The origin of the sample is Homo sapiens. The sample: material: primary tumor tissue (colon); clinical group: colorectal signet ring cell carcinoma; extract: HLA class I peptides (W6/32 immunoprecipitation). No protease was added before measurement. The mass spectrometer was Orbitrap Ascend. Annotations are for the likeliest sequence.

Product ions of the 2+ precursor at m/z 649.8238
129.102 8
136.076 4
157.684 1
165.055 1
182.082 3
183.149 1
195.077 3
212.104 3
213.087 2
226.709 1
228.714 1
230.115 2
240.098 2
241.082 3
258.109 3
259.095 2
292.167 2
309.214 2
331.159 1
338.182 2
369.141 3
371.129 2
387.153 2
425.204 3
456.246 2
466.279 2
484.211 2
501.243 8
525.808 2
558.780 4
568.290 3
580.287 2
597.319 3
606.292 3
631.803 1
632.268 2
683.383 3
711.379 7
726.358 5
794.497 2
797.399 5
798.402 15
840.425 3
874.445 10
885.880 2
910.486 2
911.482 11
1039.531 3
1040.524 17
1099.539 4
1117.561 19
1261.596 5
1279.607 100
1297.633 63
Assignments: 136.076 [immonium Y], 182.082 [y1], 425.204 [y3], 484.211 [b4-NH3], 501.243 [b4], 580.287 [b5-H2O], 683.383 [a6], 711.379 [b6], 798.402 [y6], 874.445 [b7], 1117.561 [b9]
Putative peptide: RETNPLYKDY (probable)
Mods: none
Theoretical neutral mass: 1297.6303 Da
Error: +2.1 ppm
Share of listed intensity explained: 21%
Cleavages seen: 4 of 9
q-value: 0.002
Source protein: Elongator complex protein 4 (ELP4, Q96EB1)
Species: Homo sapiens
Precursor neutral mass: 1297.633 Da